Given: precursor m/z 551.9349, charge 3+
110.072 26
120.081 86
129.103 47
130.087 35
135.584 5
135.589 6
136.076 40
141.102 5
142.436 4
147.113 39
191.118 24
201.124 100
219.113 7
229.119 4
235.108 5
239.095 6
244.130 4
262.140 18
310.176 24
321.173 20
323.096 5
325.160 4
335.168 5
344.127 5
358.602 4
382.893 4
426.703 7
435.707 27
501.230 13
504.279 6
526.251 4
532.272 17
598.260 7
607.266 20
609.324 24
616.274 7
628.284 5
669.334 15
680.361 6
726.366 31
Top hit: LRMMHSNMETLYK (prob. 99%)
Modifications: none; Bond coverage: 8 of 12
Annotation: 147.113 y1+ | 310.176 y2+ | 201.124 b3++ | 532.272 b4+ | 669.334 b5+ | 335.168 b5++ | 435.707 b7++ | 501.230 b8++ | 616.274 b10++ | 129.103 y1-H2O+ | 130.087 y1-NH3+ | 426.703 b7-H2O++ | 607.266 b10-H2O++ | 504.279 a4+ | 110.072 Imm-H | 136.076 Imm-Y

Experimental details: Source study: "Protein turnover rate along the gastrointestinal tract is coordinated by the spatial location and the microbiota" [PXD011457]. Derived from Mus musculus. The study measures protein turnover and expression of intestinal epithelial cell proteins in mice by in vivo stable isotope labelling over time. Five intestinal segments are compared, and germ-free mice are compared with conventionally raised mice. Experimental condition: fraction: SAX fraction pH 3. The digest was prepared with trypsin. Fragmentation by HCD.